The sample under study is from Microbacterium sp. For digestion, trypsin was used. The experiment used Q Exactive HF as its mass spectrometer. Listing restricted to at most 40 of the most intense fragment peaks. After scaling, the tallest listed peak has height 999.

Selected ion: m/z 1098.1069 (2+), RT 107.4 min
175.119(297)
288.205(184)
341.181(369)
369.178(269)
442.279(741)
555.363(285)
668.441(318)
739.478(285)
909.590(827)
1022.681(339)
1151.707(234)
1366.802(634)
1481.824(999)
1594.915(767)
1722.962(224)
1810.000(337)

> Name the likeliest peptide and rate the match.
QTGVSQLDTNEIGLAILGPLR (99%)

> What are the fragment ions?
175.12 y(1)+ | 288.21 y(2)+ | 442.28 y(4)+ | 555.36 y(5)+ | 668.44 y(6)+ | 739.48 y(7)+ | 909.59 y(9)+ | 1022.68 y(10)+ | 1151.71 y(11)+ | 1366.80 y(13)+ | 1481.82 y(14)+ | 1594.92 y(15)+ | 1722.96 y(16)+ | 1810.00 y(17)+ | 369.18 b(4)-NH3+

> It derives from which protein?
Transcriptional regulator NrdR (nrdR, A0ACD4BAF9, Microbacterium maritypicum), residues 94 to 114.